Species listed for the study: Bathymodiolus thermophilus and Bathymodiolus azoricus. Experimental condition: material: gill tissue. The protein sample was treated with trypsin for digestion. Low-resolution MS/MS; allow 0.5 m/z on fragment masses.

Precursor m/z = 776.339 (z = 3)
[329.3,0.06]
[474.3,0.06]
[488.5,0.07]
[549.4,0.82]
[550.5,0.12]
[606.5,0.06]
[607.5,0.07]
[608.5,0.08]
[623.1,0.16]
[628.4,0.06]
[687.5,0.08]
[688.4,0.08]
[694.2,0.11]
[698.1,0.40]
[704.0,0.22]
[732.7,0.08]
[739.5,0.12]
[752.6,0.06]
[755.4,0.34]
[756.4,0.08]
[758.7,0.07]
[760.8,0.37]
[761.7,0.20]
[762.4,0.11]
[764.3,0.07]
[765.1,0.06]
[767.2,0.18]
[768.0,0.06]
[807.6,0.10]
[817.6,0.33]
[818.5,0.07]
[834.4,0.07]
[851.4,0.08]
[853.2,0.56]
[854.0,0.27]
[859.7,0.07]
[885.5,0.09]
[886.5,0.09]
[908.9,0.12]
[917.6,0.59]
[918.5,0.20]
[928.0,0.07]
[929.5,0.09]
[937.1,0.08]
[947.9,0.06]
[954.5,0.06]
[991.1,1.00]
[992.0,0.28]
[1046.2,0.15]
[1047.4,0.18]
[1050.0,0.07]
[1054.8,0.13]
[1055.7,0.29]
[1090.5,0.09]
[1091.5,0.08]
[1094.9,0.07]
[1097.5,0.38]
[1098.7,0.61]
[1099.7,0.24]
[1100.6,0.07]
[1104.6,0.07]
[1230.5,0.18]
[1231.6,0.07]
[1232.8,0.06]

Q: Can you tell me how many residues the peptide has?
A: 19 residues in total.

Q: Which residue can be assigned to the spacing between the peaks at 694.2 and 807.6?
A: A gap of 113.4 fits leucine or isoleucine (L/I), residue mass 113.1.

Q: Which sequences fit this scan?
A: MSQFEALM[Oxidation]EM[Oxidation]PPFEDHVEK (very strong, 99%)

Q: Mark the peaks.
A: 549.4 is y9^2+ | 623.1 is b5 or y10^2+ | 687.5 is y11^2+ | 694.2 is b6 | 704.0 is b12-18^2+ or y17^3+ | 732.7 is y18^3+ | 760.8 is y12^2+ | 807.6 is b7 | 817.6 is y13^2+ | 853.2 is y14^2+ | 885.5 is y7-18 | 917.6 is y15^2+ | 954.5 is b8 | 991.1 is y16^2+ | 1054.8 is y17^2+ | 1097.5 is y9 | 1098.7 is y18^2+ | 1230.5 is b10 | 1231.6 is b10 13C

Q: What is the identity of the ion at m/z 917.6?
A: The peak at m/z 917.6 is assigned to y15^2+, which represents the last 15 residues (EALMEMPPFEDHVEK), charge 2+.

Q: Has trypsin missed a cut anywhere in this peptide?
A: None present.

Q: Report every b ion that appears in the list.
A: b6, b7, b8 and b10.